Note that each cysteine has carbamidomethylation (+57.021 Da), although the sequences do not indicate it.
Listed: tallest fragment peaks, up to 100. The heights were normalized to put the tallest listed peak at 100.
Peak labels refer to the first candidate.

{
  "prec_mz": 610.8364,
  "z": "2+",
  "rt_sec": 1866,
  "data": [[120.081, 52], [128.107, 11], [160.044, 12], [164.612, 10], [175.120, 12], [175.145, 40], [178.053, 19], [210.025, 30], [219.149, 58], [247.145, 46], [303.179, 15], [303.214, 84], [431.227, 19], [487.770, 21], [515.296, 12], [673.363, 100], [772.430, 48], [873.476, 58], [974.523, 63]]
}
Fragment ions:
  175.120 y1+ +R
  303.214 y2+ +K
  515.296 y4+ +PD
  673.363 y6+ +GT
  772.430 y7+ +V
  873.476 y8+ +T
  974.523 y9+ +T
  487.770 y9++
  247.145 b2+ +VF
  431.227 b4-H2O+
  219.149 a2+
  120.081 imm F
Best candidate: VFTTVGTPDKR
Confidence in the match: confident
Mods: none; Molecular formula: C54H89N15O17; Mass error: +1.8 ppm; Intensity explained: 81%; Bonds covered: 7 of 10

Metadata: Protein cleavage by trypsin. Spectra from Q Exactive, fragmentation method HCD.